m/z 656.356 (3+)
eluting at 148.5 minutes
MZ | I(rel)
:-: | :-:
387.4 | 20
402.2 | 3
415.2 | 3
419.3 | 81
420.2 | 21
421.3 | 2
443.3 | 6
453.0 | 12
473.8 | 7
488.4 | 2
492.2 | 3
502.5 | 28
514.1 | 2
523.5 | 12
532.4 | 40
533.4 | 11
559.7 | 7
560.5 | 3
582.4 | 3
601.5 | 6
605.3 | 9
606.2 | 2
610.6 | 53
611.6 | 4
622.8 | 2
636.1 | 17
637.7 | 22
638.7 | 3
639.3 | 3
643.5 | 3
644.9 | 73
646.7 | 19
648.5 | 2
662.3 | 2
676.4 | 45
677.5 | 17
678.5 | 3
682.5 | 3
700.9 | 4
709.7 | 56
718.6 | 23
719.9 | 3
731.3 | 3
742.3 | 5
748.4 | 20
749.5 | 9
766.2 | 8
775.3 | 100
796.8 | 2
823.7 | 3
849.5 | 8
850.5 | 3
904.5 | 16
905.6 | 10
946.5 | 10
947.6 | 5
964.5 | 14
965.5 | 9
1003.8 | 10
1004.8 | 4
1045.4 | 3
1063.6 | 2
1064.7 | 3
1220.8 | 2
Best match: [TMT6plex]-YVLAPMVDTSELPFR (confidence 99%)
Elemental formula: C88[13C]4H144N19[15N]O25S | Calculated mass: 1966.0437 Da | Intensity explained: 82% | Bonds covered: 11 of 14 | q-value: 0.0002 | Protein match: tRNA-dihydrouridine(16/17) synthase [NAD(P)(+)] (PAPYR_6234, A0ABQ8UJJ8) | Location: 26-40 | Species: Paratrimastix pyriformis | Precursor neutral mass: 1966.046 Da | Residues whose order the peaks leave open: Y1-V2, S10-E11, F14-R15
Fragment annotation: 387.4 b5++, 402.2 y3-NH3, 419.3 y3, 420.2 y3 M+1, 453.0 b6++, 492.2 b2, 502.5 b7++, 523.5 y9-H2O++, 532.4 y4, 533.4 y4 M+1, 605.3 b3, 606.2 b3 M+1, 610.6 b9++, 644.9 b10-H2O++, 646.7 y11++, 676.4 b4, 677.5 b4 M+1, 709.7 b11-H2O++, 718.6 b11++, 748.4 y6, 749.5 y6 M+1, 766.2 b12-H2O++, 775.3 b12++, 823.7 b13++, 849.5 y7, 850.5 y7 M+1, 904.5 b6, 905.6 b6 M+1, 964.5 y8, 965.5 y8 M+1, 1063.6 y9

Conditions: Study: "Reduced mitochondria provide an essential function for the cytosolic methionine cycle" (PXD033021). The sample analysed here came from Paratrimastix pyriformis. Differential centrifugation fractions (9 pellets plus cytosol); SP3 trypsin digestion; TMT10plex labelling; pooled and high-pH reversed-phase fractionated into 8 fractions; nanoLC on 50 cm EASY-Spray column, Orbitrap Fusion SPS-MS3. Sample details: material: cells; tmt channels: differential centrifugation subcellular fractions (LOPIT). Protease for the digest: trypsin. Fragmentation was carried out by CID, with Orbitrap Fusion as the instrument. Low-resolution MS/MS; allow 0.5 m/z on fragment masses.